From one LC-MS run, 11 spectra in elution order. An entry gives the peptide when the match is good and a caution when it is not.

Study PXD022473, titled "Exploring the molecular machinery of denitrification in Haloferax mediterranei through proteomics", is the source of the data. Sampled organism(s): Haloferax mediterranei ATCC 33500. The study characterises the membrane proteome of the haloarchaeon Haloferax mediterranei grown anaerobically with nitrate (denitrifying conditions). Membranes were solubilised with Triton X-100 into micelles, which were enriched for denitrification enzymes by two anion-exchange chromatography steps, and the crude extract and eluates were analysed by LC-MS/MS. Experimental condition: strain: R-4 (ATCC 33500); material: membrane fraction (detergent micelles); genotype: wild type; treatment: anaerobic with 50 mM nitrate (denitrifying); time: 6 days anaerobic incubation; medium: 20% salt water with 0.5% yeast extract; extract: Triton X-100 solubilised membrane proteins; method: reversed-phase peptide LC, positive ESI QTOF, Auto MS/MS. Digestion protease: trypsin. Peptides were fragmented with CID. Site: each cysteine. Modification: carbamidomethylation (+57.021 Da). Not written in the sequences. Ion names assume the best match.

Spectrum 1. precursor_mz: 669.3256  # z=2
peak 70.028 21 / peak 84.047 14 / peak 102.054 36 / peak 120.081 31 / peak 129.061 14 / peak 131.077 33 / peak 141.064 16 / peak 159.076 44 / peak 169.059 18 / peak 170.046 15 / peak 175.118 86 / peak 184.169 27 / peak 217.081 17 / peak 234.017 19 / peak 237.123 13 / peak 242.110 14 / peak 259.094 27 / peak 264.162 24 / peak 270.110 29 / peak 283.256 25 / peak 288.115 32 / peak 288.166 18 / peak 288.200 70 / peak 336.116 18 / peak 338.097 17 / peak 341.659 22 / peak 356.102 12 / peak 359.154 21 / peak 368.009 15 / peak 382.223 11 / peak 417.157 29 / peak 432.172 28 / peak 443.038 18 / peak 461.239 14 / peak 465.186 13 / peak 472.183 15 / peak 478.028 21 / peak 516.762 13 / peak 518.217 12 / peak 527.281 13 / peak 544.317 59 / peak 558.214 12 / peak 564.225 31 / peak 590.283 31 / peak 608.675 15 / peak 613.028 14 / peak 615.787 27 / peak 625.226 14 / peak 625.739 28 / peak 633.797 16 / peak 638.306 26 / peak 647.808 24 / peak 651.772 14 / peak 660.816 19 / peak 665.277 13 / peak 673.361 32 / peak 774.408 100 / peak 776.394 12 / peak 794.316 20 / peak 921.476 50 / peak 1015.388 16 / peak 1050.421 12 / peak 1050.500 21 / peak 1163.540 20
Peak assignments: 175.118: y1, 288.200: y2, 544.317: y4, 673.361: y5, 774.408: y6, 921.476: y7, 461.239: y7^2, 1050.500: y8, 590.283: y9^2, 633.797: y10^2, 159.076: b2, 288.115: b3, 417.157: b4, 564.225: b5, 665.277: b6, 794.316: b7, 1050.421: b9, 1163.540: b10, 527.281: y4-NH3, 516.762: y8-H2O^2, 141.064: b2-H2O, 270.110: b3-H2O, 660.816: prec-NH3^2, 217.081: internal SE, 359.154: internal TQ(deam)Q, 102.054: immonium E, 120.081: immonium F
Possible sequences:
- ASEEFTQ(deam)QQLR	0.85
- other	0.15

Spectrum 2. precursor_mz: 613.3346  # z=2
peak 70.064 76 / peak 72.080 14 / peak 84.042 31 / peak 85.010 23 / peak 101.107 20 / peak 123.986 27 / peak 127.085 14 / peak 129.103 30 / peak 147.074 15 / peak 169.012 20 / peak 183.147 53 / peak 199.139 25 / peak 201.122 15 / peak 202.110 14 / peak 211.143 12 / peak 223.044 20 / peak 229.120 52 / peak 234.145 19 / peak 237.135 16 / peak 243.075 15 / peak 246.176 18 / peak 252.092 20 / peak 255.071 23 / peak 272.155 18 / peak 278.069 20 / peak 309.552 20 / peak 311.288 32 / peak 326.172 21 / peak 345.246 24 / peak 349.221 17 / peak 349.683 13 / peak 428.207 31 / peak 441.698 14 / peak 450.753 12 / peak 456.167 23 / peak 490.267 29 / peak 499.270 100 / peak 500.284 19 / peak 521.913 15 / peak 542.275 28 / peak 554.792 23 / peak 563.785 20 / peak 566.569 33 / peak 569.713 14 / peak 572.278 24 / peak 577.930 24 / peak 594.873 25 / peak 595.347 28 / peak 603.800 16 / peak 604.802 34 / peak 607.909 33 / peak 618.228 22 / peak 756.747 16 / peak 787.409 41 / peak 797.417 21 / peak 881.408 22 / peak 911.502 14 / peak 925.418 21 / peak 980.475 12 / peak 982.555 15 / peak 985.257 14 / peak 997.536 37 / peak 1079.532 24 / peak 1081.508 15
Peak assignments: 246.176: y2, 345.246: y3, 787.409: y7, 450.753: y8^2, 997.536: y9, 499.270: y9^2, 563.785: y10^2, 229.120: b2, 326.172: b3, 881.408: b8, 980.475: b9, 1079.532: b10, 490.267: y9-H2O^2, 554.792: y10-H2O^2, 201.122: a2, 70.064: immonium P, 72.080: immonium V, 101.107: immonium K
Possible sequences:
- VEPLPHADVVK with a sodium ion in place of a proton (+21.982 Da) (unlocalised)	0.90

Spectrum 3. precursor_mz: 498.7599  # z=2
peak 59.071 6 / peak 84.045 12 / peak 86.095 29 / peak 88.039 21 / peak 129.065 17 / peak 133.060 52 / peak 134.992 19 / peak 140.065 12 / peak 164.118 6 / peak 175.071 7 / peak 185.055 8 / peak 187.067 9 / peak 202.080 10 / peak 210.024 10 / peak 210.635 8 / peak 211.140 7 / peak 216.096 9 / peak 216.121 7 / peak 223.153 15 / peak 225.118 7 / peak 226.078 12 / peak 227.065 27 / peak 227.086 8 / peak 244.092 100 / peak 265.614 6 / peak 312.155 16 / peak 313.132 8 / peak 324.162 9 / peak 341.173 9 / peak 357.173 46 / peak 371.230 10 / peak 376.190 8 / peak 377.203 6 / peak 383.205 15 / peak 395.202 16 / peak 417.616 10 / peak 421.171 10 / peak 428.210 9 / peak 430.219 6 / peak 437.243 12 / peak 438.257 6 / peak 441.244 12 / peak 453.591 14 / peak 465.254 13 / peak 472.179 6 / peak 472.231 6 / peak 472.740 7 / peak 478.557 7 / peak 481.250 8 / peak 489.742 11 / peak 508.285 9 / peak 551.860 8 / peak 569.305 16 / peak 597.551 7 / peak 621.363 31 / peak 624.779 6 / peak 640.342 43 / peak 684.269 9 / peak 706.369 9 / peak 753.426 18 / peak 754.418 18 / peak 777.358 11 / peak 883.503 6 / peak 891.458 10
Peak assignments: 133.060: y1, 383.205: y3, 569.305: y5, 640.342: y6, 753.426: y7, 441.244: y8^2, 244.092: b2, 357.173: b3, 428.210: b4, 376.190: b7^2, 312.155: y6-NH3^2, 226.078: b2-H2O, 227.065: b2-NH3, 88.039: a1, 216.096: a2, 371.230: internal LASV, 395.202: internal ASVH, 84.045: immonium Q-NH3, 86.095: immonium L/I
Possible sequences:
- DQLASVHIN	0.99

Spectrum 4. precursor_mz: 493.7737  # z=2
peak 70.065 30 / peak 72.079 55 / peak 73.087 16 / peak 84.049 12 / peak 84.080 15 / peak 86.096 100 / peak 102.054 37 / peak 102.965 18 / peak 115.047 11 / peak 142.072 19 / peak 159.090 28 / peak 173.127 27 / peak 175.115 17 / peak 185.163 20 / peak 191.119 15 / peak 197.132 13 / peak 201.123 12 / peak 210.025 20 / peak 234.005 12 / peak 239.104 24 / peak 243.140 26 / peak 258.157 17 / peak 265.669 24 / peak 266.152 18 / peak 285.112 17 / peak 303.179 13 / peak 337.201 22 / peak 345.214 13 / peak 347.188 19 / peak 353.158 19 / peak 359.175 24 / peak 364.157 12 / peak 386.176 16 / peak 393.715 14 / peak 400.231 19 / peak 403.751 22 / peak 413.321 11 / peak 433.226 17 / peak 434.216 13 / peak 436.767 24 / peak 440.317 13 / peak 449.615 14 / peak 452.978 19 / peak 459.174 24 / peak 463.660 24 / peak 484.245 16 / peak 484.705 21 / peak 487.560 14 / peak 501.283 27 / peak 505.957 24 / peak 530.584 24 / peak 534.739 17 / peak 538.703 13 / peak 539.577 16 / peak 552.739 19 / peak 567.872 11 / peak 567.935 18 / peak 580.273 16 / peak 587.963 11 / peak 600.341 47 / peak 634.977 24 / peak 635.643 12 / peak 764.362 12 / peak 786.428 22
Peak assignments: 303.179: y2, 400.231: y3, 501.283: y4, 600.341: y5, 786.428: y6, 393.715: y6^2, 201.123: b2, 484.245: y4-NH3, 173.127: a2, 70.065: immonium P, 72.079: immonium V, 86.096: immonium L/I, 159.090: immonium W
Possible sequences:
- SLWVTPQR	0.98

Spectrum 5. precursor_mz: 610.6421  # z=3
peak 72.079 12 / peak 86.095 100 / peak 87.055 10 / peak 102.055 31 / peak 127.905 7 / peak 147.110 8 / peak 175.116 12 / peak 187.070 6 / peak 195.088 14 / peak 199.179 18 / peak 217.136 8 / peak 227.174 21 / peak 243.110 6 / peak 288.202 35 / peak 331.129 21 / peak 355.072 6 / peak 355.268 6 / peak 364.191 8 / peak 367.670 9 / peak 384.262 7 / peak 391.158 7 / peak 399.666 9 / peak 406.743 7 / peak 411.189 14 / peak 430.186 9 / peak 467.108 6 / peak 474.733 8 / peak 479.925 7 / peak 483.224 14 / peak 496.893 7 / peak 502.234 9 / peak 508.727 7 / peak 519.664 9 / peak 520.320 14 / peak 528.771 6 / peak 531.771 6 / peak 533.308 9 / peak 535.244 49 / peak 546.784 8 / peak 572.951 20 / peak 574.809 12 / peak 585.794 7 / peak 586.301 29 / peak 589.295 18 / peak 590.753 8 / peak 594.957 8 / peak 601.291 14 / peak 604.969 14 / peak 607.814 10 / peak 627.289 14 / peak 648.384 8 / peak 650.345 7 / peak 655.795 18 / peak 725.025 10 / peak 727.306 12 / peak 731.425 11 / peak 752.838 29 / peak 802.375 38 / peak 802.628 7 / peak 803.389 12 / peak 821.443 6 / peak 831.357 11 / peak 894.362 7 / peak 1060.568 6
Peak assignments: 175.116: y1, 288.202: y2, 589.295: y5, 627.289: y12^2, 655.795: y13^2, 752.838: y15^2, 802.375: y16^2, 227.174: b2, 520.320: b5, 648.384: b7, 528.771: b11^2, 585.794: b12^2, 199.179: a2, 604.969: prec-NH3^3, 195.088: internal GH, 72.079: immonium V, 86.095: immonium L/I, 87.055: immonium N, 102.055: immonium E
Possible sequences:
- LLVGHGAGISENAGDELR with a sodium ion in place of a proton (+21.982 Da); the site is not settled	0.90

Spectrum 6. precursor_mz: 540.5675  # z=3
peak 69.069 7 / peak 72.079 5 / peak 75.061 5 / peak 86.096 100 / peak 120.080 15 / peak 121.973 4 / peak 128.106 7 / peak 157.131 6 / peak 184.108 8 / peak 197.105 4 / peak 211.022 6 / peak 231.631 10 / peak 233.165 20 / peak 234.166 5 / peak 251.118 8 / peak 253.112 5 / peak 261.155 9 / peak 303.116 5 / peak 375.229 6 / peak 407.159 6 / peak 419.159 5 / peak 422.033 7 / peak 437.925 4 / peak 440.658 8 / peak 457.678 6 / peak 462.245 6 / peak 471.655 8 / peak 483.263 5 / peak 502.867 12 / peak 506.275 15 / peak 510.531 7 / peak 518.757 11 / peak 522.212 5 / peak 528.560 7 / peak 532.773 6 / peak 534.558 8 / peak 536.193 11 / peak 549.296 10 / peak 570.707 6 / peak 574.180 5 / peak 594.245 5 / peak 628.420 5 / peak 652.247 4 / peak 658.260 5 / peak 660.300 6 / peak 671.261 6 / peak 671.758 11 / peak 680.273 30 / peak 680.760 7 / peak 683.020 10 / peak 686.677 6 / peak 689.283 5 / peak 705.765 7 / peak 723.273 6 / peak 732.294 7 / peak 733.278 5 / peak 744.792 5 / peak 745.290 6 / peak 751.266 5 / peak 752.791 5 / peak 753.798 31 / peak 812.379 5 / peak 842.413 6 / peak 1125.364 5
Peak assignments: -
Possible sequences: no peptide assigned

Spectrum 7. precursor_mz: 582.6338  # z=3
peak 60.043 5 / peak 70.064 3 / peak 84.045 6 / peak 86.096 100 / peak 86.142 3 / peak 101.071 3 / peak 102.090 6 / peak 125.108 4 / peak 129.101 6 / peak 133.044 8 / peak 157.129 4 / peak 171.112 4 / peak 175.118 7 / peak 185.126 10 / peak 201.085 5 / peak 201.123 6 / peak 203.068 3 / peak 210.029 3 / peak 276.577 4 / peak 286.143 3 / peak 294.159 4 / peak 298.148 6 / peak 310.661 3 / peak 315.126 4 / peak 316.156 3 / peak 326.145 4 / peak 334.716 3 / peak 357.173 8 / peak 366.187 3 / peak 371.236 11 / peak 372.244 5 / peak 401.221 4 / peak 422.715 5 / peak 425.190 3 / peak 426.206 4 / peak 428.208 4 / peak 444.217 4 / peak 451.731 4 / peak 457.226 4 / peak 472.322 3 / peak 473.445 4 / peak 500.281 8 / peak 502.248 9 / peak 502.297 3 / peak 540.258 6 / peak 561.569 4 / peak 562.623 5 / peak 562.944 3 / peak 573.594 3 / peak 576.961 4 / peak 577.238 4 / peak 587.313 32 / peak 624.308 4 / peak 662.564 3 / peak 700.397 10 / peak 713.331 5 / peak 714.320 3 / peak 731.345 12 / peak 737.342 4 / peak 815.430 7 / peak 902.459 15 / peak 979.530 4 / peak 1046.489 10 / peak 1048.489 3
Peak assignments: 175.118: y1, 371.236: y3, 500.281: y4, 587.313: y5, 294.159: y5^2, 700.397: y6, 815.430: y7, 902.459: y8, 451.731: y8^2, 171.112: b2, 502.248: b4, 731.345: b6, 422.715: b7^2, 1046.489: b9, 713.331: b6-H2O, 714.320: b6-NH3, 357.173: b6-H2O^2, 457.226: b8-H2O^2, 576.961: prec-NH3^3, 201.123: internal LS, 203.068: internal SD, 60.043: immonium S, 70.064: immonium P, 84.045: immonium E-H2O, 86.096: immonium L/I, 101.071: immonium Q, 133.044: immonium C(cam)
Possible sequences:
- LGCK(carb)TQLSDLSEPVR	0.80
- (carb)-LGCKTQLSDLSEPVR	0.05

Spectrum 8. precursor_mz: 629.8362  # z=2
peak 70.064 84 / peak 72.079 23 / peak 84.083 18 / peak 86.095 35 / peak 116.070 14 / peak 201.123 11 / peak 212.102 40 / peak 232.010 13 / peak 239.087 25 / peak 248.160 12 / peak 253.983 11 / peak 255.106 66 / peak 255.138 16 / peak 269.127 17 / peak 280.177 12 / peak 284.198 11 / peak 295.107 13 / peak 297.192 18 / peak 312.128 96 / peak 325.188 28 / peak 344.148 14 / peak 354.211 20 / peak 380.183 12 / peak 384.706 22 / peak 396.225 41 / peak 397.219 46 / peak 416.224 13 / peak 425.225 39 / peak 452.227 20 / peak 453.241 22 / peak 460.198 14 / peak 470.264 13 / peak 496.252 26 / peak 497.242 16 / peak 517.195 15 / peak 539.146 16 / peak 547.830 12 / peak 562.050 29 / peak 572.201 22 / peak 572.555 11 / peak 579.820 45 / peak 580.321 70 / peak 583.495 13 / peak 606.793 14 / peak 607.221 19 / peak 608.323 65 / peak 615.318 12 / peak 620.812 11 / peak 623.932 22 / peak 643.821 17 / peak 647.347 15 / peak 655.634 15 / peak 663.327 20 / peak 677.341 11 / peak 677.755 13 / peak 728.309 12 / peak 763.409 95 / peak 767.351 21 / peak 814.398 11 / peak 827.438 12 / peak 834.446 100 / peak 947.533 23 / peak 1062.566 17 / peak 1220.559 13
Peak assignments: 763.409: y7, 834.446: y8, 947.533: y9, 579.820: y12^2, 255.106: b3, 312.128: b4, 496.252: b6, 212.102: internal PGG, 325.188: internal PGGI, 396.225: internal PGGIA, 70.064: immonium P, 86.095: immonium L/I
Possible sequences:
- (carb)-GPGGIAPSYAIGR	0.40
- other	0.60

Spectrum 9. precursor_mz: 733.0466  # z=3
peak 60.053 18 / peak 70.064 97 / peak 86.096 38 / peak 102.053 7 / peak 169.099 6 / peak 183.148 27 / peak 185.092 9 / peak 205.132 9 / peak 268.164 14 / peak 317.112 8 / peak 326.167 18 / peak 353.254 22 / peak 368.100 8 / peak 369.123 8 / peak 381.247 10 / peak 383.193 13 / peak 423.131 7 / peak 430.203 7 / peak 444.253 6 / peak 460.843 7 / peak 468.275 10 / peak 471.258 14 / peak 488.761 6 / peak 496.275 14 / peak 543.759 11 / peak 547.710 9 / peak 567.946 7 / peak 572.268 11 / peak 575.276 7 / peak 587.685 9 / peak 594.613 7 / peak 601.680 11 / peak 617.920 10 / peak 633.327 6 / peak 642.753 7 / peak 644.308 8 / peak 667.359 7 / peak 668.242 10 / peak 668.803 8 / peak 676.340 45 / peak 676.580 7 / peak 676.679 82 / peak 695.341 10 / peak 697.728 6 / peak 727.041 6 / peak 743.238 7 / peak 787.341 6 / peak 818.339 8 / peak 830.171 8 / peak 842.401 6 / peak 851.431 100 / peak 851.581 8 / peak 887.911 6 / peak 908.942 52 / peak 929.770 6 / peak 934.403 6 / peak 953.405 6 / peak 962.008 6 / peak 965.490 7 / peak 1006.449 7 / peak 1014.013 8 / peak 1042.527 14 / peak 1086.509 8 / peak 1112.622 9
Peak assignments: -
Possible sequences: no peptide assigned

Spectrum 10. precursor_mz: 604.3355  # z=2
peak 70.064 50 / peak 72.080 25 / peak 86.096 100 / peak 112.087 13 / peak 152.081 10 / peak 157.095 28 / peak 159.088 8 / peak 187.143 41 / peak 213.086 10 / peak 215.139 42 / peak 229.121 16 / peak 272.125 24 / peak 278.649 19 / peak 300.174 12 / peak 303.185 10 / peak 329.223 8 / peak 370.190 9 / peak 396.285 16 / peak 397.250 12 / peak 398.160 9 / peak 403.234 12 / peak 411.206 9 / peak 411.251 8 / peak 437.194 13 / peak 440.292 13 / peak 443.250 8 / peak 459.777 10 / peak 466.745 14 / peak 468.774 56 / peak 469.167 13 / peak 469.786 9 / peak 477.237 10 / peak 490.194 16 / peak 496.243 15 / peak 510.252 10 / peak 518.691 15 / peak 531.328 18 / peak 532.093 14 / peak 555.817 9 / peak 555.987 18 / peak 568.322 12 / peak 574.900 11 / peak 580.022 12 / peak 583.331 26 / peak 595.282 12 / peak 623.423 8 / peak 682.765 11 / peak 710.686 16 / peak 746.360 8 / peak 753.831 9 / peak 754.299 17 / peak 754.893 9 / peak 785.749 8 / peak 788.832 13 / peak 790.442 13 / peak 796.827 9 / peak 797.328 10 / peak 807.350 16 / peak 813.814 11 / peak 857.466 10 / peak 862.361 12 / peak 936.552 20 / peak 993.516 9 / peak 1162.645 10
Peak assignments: -
Possible sequences: no reliable match

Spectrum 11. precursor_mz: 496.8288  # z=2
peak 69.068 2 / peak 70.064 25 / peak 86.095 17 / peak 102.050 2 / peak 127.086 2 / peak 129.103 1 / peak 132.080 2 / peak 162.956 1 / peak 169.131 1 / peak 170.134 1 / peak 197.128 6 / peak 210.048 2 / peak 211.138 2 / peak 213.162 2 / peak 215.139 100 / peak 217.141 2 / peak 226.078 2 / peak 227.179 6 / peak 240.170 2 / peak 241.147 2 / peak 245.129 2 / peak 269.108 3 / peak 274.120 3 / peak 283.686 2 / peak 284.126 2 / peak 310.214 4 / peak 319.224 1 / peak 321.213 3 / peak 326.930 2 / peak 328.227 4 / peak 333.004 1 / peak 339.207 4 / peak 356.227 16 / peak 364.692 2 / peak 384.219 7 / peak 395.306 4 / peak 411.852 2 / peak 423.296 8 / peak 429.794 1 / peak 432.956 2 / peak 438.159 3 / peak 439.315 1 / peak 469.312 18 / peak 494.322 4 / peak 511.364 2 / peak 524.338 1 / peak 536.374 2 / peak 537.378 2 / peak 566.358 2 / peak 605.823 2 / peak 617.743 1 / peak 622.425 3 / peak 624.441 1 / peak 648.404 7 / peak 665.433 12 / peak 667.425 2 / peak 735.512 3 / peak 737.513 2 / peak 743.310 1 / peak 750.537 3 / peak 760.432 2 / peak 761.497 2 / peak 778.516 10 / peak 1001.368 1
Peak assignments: 215.139: y2, 524.338: y5, 356.227: b3, 469.312: b4, 283.686: b5^2, 665.433: b6, 778.516: b7, 197.128: y2-H2O, 310.214: y3-H2O, 648.404: b6-NH3, 761.497: b7-NH3, 423.296: internal IPVL, 70.064: immonium P, 86.095: immonium L/I
Possible sequences:
- LAK(carb)IPVLPV	0.70
- (carb)-LAKIPVLPV	0.15